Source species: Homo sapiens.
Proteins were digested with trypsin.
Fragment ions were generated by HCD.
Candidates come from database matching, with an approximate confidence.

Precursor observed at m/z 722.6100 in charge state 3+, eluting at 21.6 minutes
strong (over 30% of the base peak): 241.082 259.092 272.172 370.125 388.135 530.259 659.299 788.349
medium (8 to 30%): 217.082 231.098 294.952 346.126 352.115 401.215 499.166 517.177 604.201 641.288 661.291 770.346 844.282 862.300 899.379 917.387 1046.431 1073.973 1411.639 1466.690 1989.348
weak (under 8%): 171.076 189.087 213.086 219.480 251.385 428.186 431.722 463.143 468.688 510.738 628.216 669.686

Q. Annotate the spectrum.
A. a2 189.087, b2 217.082, int(EE-CO) 231.098, int(EE-H2O) 241.082, int(EE) 259.092, y2 272.172, b3 346.126, int(EEE-H2O) 370.125, int(EEE) 388.135, y3 401.215, int(EEEE) 517.177, y4 530.259, b5 604.201, y5-H2O 641.288, y5 659.299, y6-H2O 770.346, y6 788.349, b7-H2O 844.282, b7 862.300, y7-H2O 899.379, y7 917.387, y8 1046.431

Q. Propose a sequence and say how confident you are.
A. SEEEEEEEEEEEEEQ[Deamidated]PR
Estimated confidence: 90%
Other candidates: none close